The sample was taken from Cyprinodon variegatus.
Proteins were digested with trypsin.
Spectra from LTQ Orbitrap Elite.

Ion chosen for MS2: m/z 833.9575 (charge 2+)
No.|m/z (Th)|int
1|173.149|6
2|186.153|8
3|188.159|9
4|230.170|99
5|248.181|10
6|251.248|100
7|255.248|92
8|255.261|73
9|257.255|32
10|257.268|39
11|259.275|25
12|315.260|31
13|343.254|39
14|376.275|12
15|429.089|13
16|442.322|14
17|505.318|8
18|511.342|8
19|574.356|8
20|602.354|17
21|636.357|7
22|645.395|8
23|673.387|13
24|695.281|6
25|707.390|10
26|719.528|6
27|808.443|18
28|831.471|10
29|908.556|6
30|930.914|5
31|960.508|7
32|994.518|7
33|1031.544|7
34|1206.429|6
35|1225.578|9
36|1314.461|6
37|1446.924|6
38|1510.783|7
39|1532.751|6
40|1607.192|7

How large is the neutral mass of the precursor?
Neutral mass = 2 × (m/z − 1.00728) = 1665.900 Da.

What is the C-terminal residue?
That is lysine (K).

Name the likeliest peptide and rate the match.
* [+229.1629]-IVC[+57.0215]AWTAMEK[+229.1629] - 0.99

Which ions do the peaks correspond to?
cleaved tag 230.170, a1 315.260, b1 343.254, y1 376.275, b2 442.322, y2 505.318, a3 574.356, b3 602.354, y3 636.357, a4 645.395, b4 673.387, y4 707.390, y5 808.443, b6 960.508, y6 994.518, b7 1031.544, y8 1225.578

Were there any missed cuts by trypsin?
The peptide contains none.

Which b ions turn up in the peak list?
b1, b2, b3, b4, b6 and b7.